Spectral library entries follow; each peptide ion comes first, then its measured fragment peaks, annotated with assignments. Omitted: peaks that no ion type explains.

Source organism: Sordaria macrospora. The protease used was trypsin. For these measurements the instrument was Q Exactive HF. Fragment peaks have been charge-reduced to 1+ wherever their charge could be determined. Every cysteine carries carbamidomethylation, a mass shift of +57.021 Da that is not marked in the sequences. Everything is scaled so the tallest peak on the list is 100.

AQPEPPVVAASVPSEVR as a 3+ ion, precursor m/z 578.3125
175.12=8% <y1>
183.08=19% <b2-NH3>
197.13=3% <internal-PV>
199.11=4% <internal-PE-CO>
200.10=27% <b2>
227.10=7% <internal-PE>
274.19=15% <y2>
324.16=5% <internal-PEP>
393.25=12% <internal-PPVV>
464.29=6% <internal-PPVVA>
490.26=4% <y4>
520.28=7% <internal-PEPPV>
535.32=5% <internal-PPVVAA>
569.31=2% <y5-H2O>
570.29=6% <y5-NH3>
587.32=100% <y5>
619.35=16% <internal-PEPPVV>
686.39=7% <y6>
719.37=11% <b7>
773.42=23% <y7>
818.44=5% <b8>
844.45=15% <y8>
915.49=15% <y9>
1014.56=6% <y10>
1210.68=3% <y12>
1289.73=6% <y13-H2O>
1307.73=57% <y13>
P(correct): 0.99

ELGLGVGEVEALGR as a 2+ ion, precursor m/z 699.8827
102.06=3% <a1>
129.10=10% <internal-GV-CO>
143.12=8% <internal-LG-CO>
157.10=3% <internal-GV>
158.09=3% <y1-NH3>
171.11=6% <internal-LG>
175.12=10% <y1>
185.13=2% <internal-AL>
187.07=3% <internal-GE>
201.12=3% <internal-EV-CO>
215.14=28% <a2>
225.12=22% <b2-H2O>
228.13=7% <internal-GLG>
229.12=2% <internal-EV>
232.14=10% <y2>
243.13=8% <b2>
282.14=7% <b3-H2O>
286.14=4% <internal-VGE>
300.16=23% <b3>
327.20=3% <internal-GLGV>
343.16=2% <internal-GVGE>
345.22=3% <y3>
395.23=10% <b4-H2O>
416.26=14% <y4>
452.25=19% <b5-H2O>
470.26=3% <b5>
545.31=12% <y5>
551.32=3% <b6-H2O>
644.37=20% <y6>
773.42=9% <y7>
812.43=2% <y8-H2O>
830.44=100% <y8>
929.51=21% <y9>
986.53=78% <y10>
1099.62=7% <y11>
1156.63=25% <y12>
P(correct): 0.99

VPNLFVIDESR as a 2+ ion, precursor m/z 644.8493
102.06=8% <imm(E)>
120.08=36% <imm(F)>
169.13=22% <a2>
175.12=20% <y1>
184.11=6% <internal-PN-CO>
197.13=18% <b2>
200.14=12% <internal-NL-CO>
201.12=10% <internal-ID-CO>
212.10=70% <internal-PN>
228.13=7% <internal-NL>
229.12=5% <internal-ID>
233.17=23% <internal-LF-CO>
245.08=12% <internal-DE>
261.16=23% <internal-LF>
262.15=29% <y2>
311.17=23% <b3>
325.19=51% <internal-PNL>
391.19=30% <y3>
396.26=14% <a4>
424.25=12% <b4>
472.26=14% <internal-PNLF>
506.22=19% <y4>
571.32=11% <b5>
619.31=58% <y5>
718.37=71% <y6>
865.44=100% <y7>
978.53=45% <y8>
1092.57=53% <y9>
1189.62=37% <y10>
P(correct): 0.99

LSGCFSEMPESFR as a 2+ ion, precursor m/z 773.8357
120.08=11% <imm(F)>
133.04=17% <imm(C(cam))>
173.13=23% <a2>
175.12=12% <y1>
183.11=4% <b2-H2O>
190.07=4% <internal-GC-CO>
201.12=19% <b2>
218.06=13% <internal-GC>
235.11=3% <internal-FS>
240.13=9% <b3-H2O>
258.15=3% <b3>
280.11=7% <internal-CF-CO>
308.11=4% <internal-CF>
322.19=4% <y2>
390.18=9% <a4>
409.22=19% <y3>
418.18=9% <b4>
452.16=5% <internal-SGCF>
538.26=5% <y4>
618.29=9% <y5-NH3>
635.32=100% <y5>
766.36=54% <y6>
877.38=3% <y7-H2O>
895.40=39% <y7>
964.42=3% <y8-H2O>
982.43=95% <y8>
1111.49=4% <y9-H2O>
1129.50=67% <y9>
1289.54=4% <y10>
1346.55=22% <y11>
1433.58=12% <y12>
P(correct): 0.99

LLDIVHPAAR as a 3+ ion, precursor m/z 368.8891
86.10=100% <imm(L/I)>
110.07=34% <imm(H)>
112.09=2% <imm(R-NH3)>
158.09=3% <y1-NH3>
175.12=18% <y1>
199.18=27% <a2>
201.12=23% <internal-LD-CO>
207.63=5% <y4 2+>
209.14=3% <internal-VH-CO>
227.18=4% <b2>
229.12=17% <internal-LD>
235.12=2% <internal-HP>
237.13=9% <internal-VH>
240.14=2% <internal-PAA>
246.16=5% <y2>
317.19=4% <y3>
342.20=6% <b3>
350.22=2% <internal-IVH>
397.22=4% <y4-NH3>
414.25=72% <y4>
465.25=3% <internal-DIVH>
496.29=3% <y9 2+>
551.31=56% <y5>
650.37=24% <y6>
763.46=6% <y7>
878.48=13% <y8>
P(correct): 0.99